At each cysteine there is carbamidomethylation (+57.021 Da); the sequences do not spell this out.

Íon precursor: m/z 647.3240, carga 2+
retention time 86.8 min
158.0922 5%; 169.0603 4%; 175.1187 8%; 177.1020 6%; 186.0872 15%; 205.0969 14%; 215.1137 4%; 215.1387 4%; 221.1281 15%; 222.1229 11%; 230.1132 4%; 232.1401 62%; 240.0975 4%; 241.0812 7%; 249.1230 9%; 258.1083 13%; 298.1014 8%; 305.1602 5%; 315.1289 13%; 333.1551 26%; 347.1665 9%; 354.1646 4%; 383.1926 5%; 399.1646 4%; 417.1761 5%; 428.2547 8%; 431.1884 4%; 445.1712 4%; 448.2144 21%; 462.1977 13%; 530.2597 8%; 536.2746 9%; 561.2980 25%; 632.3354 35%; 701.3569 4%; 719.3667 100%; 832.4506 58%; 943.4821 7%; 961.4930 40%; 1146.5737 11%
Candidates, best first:
- FGQELSALTDGR (confidence 99%)
Modified residues: none; Molecular formula: C55H88N16O20; Matched intensity: 85%; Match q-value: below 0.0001; Protein match: TRAP dicarboxylate transporter, DctP subunit, putative (SPO1721, Q5LSP4); Precursor neutral mass: 1292.633 Da
Fragment matches: y1 +R at 175.12; y2 +G at 232.14; y3 +D at 347.17; y4 +T at 448.21; y5 +L at 561.30; y6 +A at 632.34; y7 +S at 719.37; y8 +L at 832.45; y9 +E at 961.49; y11 +GQ at 1146.57; b2 +FG at 205.10; b3 +Q at 333.16; b4 +E at 462.20; y1-NH3 at 158.09; y2-NH3 at 215.11; y4-NH3 at 431.19; y7-H2O at 701.36; y9-H2O at 943.48; y10-H2O^2 at 536.27; b4-NH3 at 445.17; a2 at 177.10; a3 at 305.16; internal-GQ at 186.09; internal-LT at 215.14; internal-QE-CO at 230.11; internal-QE-H2O at 240.10; internal-QE at 258.11; internal-GQE at 315.13

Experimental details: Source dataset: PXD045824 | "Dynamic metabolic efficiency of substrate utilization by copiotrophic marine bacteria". Organisms in this study: Alteromonas macleodii and Ruegeria pomeroyi DSS-3. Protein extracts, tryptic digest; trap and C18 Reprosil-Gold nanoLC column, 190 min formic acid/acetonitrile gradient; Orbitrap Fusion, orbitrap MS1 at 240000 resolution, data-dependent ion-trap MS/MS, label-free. Enzyme used for proteolysis: trypsin. Instrument for these spectra: Orbitrap Fusion.